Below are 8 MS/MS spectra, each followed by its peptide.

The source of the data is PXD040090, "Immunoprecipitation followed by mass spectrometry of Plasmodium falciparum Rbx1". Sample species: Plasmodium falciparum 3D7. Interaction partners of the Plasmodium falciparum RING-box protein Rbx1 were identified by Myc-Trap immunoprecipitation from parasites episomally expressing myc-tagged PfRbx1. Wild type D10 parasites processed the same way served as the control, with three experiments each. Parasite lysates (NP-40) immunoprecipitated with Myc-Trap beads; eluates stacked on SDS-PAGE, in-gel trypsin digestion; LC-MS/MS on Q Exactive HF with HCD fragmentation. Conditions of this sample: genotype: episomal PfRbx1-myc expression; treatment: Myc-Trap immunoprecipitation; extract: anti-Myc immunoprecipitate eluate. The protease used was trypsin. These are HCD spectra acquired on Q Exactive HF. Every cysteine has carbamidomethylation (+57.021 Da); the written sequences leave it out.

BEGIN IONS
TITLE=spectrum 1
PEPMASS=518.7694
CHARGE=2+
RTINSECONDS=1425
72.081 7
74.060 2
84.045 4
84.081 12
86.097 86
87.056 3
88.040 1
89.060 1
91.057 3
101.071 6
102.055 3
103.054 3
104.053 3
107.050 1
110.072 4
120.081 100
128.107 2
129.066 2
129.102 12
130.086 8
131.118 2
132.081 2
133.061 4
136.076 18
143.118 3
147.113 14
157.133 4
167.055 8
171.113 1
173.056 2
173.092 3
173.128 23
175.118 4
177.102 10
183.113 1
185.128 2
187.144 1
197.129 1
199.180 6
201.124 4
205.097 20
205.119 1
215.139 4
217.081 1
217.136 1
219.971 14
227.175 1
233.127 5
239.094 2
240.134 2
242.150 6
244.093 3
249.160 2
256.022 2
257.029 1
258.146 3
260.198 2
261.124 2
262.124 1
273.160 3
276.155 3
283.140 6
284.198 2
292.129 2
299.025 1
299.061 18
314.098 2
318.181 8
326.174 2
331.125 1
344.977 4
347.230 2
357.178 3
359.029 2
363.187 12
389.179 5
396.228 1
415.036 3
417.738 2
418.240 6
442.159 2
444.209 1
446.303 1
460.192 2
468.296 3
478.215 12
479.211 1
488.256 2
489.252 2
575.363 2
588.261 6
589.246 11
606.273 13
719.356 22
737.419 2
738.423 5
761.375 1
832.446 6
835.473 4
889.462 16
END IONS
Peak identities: 84.045 (E-H2O immonium); 84.081 (K-NH3 immonium); 86.097 (L/I immonium); 88.040 (D immonium); 101.071 (Q immonium); 102.055 (E immonium); 120.081 (F immonium); 129.102 (y1-H2O); 130.086 (y1-NH3); 143.118 (int. GL-CO); 147.113 (y1); 171.113 (int. GL); 177.102 (a2); 199.180 (int. LL-CO); 205.097 (b2); 217.081 (int. SE); 227.175 (int. LL); 242.150 (int. LQ); 244.093 (int. QD); 258.146 (y2-H2O); 276.155 (y2); 284.198 (int. GLL); 318.181 (b3); 331.125 (int. QDS); 357.178 (int. LQD); 363.187 (y3); 444.209 (int. LQDS); 478.215 (y4); 588.261 (y5-H2O); 589.246 (y5-NH3); 606.273 (y5); 719.356 (y6); 832.446 (y7); 889.462 (y8)
Top candidate: FGLLQDSEK
ID confidence: 99%
Competing matches: -

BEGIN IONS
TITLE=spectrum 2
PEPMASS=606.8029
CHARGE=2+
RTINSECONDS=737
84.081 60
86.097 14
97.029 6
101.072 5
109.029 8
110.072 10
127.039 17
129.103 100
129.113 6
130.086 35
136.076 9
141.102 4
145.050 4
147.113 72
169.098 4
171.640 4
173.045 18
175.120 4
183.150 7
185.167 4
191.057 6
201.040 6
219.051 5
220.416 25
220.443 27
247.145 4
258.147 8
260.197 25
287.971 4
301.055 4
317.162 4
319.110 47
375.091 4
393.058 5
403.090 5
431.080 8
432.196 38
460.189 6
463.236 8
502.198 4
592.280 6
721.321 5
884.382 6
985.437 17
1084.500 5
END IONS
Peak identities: 84.081 (K-NH3 immonium); 101.072 (Q immonium); 129.103 (y1-H2O); 130.086 (y1-NH3); 136.076 (Y immonium); 147.113 (y1); 258.147 (y2-NH3); 463.236 (y4); 592.280 (y5); 721.321 (y6); 884.382 (y7); 985.437 (y8); 1084.500 (y9)
Top candidate: KVTYEEGMQK
ID confidence: 99%
Competing matches: -

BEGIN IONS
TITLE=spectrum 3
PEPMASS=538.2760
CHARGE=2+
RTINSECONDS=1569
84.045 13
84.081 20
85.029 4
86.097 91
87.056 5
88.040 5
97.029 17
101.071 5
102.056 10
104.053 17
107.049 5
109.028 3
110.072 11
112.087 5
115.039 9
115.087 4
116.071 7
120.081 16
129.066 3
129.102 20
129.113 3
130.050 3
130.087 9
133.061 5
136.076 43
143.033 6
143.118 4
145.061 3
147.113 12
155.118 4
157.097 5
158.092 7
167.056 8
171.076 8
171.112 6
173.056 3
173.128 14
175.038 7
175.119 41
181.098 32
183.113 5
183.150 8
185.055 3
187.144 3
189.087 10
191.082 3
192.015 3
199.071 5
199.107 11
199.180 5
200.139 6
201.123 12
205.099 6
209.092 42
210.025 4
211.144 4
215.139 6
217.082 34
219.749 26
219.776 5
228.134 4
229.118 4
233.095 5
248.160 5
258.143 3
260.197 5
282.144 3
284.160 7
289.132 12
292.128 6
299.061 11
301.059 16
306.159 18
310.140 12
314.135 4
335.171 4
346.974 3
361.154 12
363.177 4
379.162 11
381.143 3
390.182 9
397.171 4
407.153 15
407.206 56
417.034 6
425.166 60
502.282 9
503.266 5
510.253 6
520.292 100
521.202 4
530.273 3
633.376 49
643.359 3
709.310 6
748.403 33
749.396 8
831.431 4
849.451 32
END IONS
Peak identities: 84.045 (E-H2O immonium); 86.097 (L/I immonium); 88.040 (D immonium); 102.056 (a1); 104.053 (M immonium); 112.087 (R-NH3 immonium); 129.113 (R immonium); 158.092 (y1-NH3); 175.119 (y1); 187.144 (int. LT-CO); 189.087 (int. TD-CO); 199.071 (int. TD-H2O); 199.107 (a2); 201.123 (int. DI-CO); 205.099 (int. TM-CO); 209.092 (b2-H2O); 215.139 (int. LT); 217.082 (int. TD); 229.118 (int. DI); 233.095 (int. TM); 289.132 (y2-NH3); 306.159 (y2); 310.140 (b3-H2O); 314.135 (int. PTD); 390.182 (y3-NH3); 407.206 (y3); 425.166 (b4-H2O); 502.282 (y4-H2O); 503.266 (y4-NH3); 520.292 (y4); 633.376 (y5); 748.403 (y6); 849.451 (y7)
Top candidate: EPTDILTMR
ID confidence: 99%
Competing matches: -

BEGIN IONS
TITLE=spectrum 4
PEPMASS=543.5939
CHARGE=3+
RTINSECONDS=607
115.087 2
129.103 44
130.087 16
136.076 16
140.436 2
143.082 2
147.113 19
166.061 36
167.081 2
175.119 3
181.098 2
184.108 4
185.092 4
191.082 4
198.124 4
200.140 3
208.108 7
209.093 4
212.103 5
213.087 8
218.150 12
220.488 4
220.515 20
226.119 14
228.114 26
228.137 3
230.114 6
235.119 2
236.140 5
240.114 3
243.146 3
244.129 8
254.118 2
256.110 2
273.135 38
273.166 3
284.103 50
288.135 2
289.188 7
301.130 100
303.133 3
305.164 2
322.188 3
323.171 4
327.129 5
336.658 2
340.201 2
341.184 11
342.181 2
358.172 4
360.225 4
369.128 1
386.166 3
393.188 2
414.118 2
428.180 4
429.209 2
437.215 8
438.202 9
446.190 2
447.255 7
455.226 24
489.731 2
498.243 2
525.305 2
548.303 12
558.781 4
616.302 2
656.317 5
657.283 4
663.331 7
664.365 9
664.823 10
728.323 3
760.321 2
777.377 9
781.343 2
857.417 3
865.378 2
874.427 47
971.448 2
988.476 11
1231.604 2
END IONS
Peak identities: 115.087 (int. AA-CO); 129.103 (y1-H2O); 130.087 (y1-NH3); 136.076 (Y immonium); 143.082 (int. AA); 147.113 (y1); 184.108 (int. NP-CO); 185.092 (int. PD-CO); 200.140 (y2-H2O); 212.103 (int. NP); 213.087 (int. PD); 218.150 (y2); 230.114 (int. SAA); 235.119 (int. HP); 243.146 (int. KN); 244.129 (int. DK); 273.135 (a2); 289.188 (y3); 301.130 (b2); 327.129 (int. PND); 340.201 (int. KNP); 341.184 (int. PDK); 358.172 (int. DKN); 360.225 (y4); 428.180 (int. PNDT); 429.209 (y9-NH3++); 447.255 (y5); 455.226 (int. PDKN); 548.303 (y6); 558.781 (y11++); 616.302 (y12++); 656.317 (y13-NH3++); 663.331 (y7); 664.823 (y13++); 777.377 (y8); 874.427 (y9); 971.448 (y10-NH3); 988.476 (y10); 1231.604 (y12)
Top candidate: YHPDKNPNDTSAAAK
ID confidence: 99%
Competing matches: -

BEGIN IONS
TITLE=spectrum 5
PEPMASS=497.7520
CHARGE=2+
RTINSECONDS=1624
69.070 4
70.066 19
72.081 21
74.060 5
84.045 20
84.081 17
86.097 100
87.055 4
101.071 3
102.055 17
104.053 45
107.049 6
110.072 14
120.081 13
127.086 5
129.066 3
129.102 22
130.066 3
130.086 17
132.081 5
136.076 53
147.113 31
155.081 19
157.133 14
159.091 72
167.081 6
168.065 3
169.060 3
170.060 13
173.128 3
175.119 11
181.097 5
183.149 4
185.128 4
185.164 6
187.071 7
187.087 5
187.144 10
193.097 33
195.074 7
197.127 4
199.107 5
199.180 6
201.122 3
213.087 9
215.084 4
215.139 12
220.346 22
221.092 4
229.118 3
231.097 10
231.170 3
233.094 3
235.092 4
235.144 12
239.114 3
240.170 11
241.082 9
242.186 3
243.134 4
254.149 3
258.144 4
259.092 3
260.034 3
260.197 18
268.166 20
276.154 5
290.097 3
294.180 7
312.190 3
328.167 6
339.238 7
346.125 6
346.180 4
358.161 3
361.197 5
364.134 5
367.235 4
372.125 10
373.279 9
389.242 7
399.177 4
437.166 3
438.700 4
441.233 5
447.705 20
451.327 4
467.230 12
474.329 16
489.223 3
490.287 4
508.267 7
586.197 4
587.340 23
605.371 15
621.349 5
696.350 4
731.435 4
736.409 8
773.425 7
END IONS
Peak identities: 74.060 (T immonium); 84.045 (E-H2O immonium); 84.081 (K-NH3 immonium); 86.097 (L/I immonium); 102.055 (a1); 104.053 (M immonium); 129.102 (y1-H2O); 130.086 (y1-NH3); 147.113 (y1); 231.097 (a2); 241.082 (b2-H2O); 242.186 (y2-H2O); 259.092 (b2); 260.197 (y2); 294.180 (y5-H2O++); 328.167 (int. MTL-H2O); 346.125 (int. MMT-H2O); 346.180 (int. MTL); 364.134 (int. MMT); 372.125 (b3-H2O); 373.279 (y3); 474.329 (y4); 605.371 (y5); 736.409 (y6)
Top candidate: EEMMTLLK
ID confidence: 99%
Competing matches: -

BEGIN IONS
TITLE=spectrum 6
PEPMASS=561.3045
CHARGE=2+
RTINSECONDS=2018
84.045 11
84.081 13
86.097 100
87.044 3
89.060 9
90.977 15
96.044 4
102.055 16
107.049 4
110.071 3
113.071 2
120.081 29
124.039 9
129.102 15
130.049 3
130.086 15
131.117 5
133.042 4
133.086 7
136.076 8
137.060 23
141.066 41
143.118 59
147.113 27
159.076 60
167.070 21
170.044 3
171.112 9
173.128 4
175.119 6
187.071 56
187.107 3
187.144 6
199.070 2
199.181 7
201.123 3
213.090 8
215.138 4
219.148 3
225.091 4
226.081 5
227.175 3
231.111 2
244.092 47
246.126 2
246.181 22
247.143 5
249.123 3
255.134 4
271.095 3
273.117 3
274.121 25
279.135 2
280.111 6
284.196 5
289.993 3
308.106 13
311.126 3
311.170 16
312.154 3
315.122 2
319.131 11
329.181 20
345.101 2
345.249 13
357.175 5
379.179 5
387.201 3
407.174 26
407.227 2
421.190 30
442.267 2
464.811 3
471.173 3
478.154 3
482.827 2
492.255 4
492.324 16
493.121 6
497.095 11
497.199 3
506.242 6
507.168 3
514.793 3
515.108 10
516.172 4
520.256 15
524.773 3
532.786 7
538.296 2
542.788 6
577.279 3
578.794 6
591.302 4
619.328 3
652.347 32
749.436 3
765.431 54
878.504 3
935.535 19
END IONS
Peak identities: 84.045 (E-H2O immonium); 84.081 (K-NH3 immonium); 86.097 (L/I immonium); 102.055 (E immonium); 120.081 (F immonium); 129.102 (y1-H2O); 130.086 (y1-NH3); 133.042 (C(cam) immonium); 143.118 (int. GI-CO); 147.113 (y1); 159.076 (a2); 171.112 (int. GI); 187.071 (b2); 199.181 (int. IL-CO); 219.148 (int. FV-CO); 226.081 (b3-H2O); 227.175 (int. IL); 244.092 (b3); 246.126 (int. LC-CO); 246.181 (y2); 247.143 (int. FV); 274.121 (int. LC); 280.111 (int. CF-CO); 284.196 (int. GIL); 308.106 (int. CF); 329.181 (a4); 345.249 (y3); 357.175 (b4); 407.174 (int. CFV); 421.190 (int. LCF); 506.242 (int. CFVV); 520.256 (int. LCFV); 652.347 (y5); 765.431 (y6); 935.535 (y8)
Top candidate: GEGILCFVVK
ID confidence: 99%
Competing matches: -

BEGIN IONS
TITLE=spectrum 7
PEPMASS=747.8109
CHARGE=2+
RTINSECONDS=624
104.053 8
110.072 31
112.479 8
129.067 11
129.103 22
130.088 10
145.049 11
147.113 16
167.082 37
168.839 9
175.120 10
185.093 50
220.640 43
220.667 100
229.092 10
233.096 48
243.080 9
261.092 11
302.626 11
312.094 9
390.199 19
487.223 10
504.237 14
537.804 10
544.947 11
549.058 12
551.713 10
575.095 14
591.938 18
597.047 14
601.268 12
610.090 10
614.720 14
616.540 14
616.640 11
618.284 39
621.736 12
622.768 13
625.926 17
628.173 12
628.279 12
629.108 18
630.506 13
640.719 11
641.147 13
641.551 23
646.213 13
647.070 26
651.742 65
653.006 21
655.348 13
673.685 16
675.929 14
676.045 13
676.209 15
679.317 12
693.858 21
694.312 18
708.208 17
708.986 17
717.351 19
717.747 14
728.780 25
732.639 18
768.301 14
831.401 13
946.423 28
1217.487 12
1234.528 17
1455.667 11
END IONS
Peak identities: 104.053 (M immonium); 129.103 (y1-H2O); 130.088 (y1-NH3); 147.113 (y1); 233.096 (a2); 243.080 (b2-H2O); 261.092 (b2); 390.199 (y3); 487.223 (y4-NH3); 504.237 (y4); 601.268 (y5-NH3); 618.284 (y5); 646.213 (b6-H2O); 717.351 (y6); 831.401 (y7); 946.423 (y8); 1217.487 (y11-NH3); 1234.528 (y11)
Top candidate: EMSSNDNVNNNEK
ID confidence: 99%
Competing matches: -

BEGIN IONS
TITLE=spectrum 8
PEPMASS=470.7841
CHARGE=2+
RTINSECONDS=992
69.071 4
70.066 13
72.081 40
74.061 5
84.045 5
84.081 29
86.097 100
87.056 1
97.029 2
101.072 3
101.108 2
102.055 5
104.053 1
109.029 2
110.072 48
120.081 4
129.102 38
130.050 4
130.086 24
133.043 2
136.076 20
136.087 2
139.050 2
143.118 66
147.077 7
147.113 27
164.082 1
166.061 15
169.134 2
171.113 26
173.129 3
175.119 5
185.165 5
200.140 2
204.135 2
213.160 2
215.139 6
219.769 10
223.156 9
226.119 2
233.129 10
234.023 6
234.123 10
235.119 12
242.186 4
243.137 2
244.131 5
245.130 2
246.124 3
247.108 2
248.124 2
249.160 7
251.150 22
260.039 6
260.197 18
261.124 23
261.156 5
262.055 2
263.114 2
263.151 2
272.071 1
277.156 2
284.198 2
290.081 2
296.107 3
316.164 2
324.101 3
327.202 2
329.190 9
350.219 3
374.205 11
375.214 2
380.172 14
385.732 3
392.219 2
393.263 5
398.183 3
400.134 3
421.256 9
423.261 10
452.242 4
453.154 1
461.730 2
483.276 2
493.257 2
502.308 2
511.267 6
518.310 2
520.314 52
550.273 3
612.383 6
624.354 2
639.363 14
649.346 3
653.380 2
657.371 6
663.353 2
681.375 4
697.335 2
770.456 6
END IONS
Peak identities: 70.066 (P immonium); 72.081 (V immonium); 84.081 (K-NH3 immonium); 86.097 (L/I immonium); 101.108 (K immonium); 110.072 (H immonium); 129.102 (y1-H2O); 130.086 (y1-NH3); 136.076 (Y immonium); 143.118 (a2); 147.113 (y1); 171.113 (b2); 185.165 (int. VI-CO); 213.160 (int. VI); 223.156 (int. IH-CO); 233.129 (int. PY-CO); 235.119 (int. HP); 242.186 (y2-H2O); 249.160 (int. YL-CO); 251.150 (int. IH); 260.197 (y2); 261.124 (int. PY); 277.156 (int. YL); 284.198 (b3); 329.190 (y5++); 350.219 (int. VIH); 374.205 (int. PYL); 385.732 (y6++); 393.263 (a4); 398.183 (int. HPY); 421.256 (b4); 423.261 (y3); 511.267 (int. IHPY); 518.310 (b5); 520.314 (y4); 653.380 (a6); 657.371 (y5); 681.375 (b6); 770.456 (y6)
Top candidate: AVIHPYLK
ID confidence: 99%
Competing matches: -